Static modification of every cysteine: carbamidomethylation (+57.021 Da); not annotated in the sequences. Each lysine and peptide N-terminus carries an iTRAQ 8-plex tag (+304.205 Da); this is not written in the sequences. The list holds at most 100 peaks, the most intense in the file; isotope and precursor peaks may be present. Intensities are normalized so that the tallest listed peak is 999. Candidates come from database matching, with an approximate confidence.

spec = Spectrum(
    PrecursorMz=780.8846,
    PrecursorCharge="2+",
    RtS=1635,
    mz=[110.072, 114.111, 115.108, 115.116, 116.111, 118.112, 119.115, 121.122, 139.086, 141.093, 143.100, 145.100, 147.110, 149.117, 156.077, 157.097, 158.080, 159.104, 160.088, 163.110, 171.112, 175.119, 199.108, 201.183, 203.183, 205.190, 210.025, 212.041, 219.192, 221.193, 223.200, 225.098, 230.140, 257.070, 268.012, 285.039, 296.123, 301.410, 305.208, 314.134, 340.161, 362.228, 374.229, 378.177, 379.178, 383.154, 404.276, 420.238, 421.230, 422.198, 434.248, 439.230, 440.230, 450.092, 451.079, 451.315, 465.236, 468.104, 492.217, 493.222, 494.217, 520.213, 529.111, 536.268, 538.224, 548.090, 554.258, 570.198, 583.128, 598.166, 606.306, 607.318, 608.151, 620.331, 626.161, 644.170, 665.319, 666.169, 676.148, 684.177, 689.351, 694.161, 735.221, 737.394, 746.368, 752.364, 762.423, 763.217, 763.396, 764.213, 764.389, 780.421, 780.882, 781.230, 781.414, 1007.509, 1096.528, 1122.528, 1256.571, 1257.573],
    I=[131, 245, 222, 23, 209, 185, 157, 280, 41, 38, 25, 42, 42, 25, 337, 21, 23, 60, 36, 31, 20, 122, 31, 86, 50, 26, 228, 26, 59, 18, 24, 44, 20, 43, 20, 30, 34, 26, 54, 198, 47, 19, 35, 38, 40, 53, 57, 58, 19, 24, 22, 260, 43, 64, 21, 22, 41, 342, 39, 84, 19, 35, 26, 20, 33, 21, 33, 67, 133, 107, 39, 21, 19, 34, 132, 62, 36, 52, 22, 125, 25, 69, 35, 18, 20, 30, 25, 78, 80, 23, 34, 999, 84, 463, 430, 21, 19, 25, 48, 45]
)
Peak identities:
mz,ion
114.111,tag reporter
115.108,tag reporter
115.116,tag reporter
116.111,tag reporter
118.112,tag reporter
119.115,tag reporter
121.122,tag reporter
175.119,y(1)
422.198,y(3)-NH3
439.230,y(3)
440.230,y(3)+i
465.236,b(1)
536.268,b(2)
554.258,y(4)
665.319,b(3)
746.368,b(4)-H2O
764.389,b(4)
780.882,p^2
1007.509,b(7)
1096.528,y(10)
1122.528,b(8)
Suggested sequence: CAEVSGVN(deam)YTR, probability 65%; other, probability 35%

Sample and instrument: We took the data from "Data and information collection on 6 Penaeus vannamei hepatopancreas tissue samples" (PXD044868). The analysed material came from Penaeus vannamei. Experimental condition: material: hepatopancreas; treatment: white spot syndrome virus infection; time: 12 h post infection. Protease for the digest: trypsin. Instrument | Q Exactive HF.